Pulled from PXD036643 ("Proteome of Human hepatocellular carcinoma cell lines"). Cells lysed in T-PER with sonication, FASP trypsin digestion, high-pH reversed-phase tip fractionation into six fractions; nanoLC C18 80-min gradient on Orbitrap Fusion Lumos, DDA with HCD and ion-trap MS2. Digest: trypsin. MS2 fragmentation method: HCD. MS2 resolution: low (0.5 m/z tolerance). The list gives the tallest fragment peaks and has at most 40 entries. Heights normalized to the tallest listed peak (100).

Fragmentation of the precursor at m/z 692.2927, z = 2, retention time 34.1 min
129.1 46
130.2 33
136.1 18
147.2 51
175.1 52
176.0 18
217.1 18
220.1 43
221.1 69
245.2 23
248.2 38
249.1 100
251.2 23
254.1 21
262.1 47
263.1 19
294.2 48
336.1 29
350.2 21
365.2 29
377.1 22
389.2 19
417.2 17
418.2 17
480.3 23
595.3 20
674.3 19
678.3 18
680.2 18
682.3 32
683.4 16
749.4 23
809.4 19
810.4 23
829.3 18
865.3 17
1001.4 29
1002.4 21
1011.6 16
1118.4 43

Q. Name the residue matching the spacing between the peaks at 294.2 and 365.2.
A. The interval measures 71.0 and matches alanine (A), residue mass 71.0.

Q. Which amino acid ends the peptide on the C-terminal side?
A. Lysine, symbol K.

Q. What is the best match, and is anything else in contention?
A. QHSSDSFDDAFK
Assignment confidence: 0.99

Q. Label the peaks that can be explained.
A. 249.1 b2-NH3, 147.2 y1, 294.2 y2, 129.1 y1-H2O, 1118.4 y10, 248.2 b2-H2O, 365.2 y3, 336.1 b3-NH3, 1001.4 b9-H2O, 480.3 y4, 1002.4 b9-H2O isotope, 595.3 y5, 829.3 y7